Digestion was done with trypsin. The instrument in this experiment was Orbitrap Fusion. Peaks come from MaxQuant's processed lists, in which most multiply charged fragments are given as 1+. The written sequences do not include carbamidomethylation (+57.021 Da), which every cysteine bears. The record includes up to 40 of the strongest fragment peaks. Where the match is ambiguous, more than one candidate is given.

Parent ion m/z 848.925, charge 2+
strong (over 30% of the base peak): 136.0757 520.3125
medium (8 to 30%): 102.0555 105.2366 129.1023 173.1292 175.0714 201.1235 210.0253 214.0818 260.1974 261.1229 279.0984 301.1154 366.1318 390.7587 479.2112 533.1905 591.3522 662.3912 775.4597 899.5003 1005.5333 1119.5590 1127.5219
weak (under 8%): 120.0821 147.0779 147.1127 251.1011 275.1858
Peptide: LSYDVNDDIAAPYIK [almost certain]
Mods: none
Calculated monoisotopic mass: 1695.8356 Da
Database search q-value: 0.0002
Explained peaks: 147.1127 -> y1, 260.1974 -> y2, 520.3125 -> y4, 591.3522 -> y5, 662.3912 -> y6, 775.4597 -> y7, 1005.5333 -> y9, 1119.5590 -> y10, 201.1235 -> b2, 479.2112 -> b4, 129.1023 -> y1-H2O, 173.1292 -> a2, 251.1011 -> int. SY, 261.1229 -> int. PY, 279.0984 -> int. YD, 366.1318 -> int. SYD, 136.0757 -> immonium Y